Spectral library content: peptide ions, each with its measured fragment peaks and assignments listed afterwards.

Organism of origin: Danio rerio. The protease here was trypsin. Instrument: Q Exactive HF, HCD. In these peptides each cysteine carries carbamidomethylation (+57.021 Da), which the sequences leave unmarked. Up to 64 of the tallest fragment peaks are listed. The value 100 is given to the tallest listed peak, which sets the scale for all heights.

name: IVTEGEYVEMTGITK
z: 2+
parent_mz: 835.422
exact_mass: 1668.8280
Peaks
142.424; 15
185.166; 100 = a(2)
187.070; 16 = internal EG
213.161; 56 = b(2)
217.456; 27
217.476; 41
217.495; 43
217.514; 40
217.535; 18
221.225; 17
231.098; 30 = internal TE
275.012; 17
303.955; 32
303.998; 80
308.438; 16
314.208; 25 = b(3)
343.161; 27
498.217; 18
519.316; 29 = y(5)
662.296; 18
690.495; 26
779.397; 52 = y(7)
878.465; 34 = y(8)
879.483; 29
916.456; 27
1041.526; 55 = y(9)
1227.593; 75 = y(11)
1457.674; 52 = y(13)
1458.686; 53 = y(13) iso1
1459.669; 29
//
Estimated confidence: firm, 99%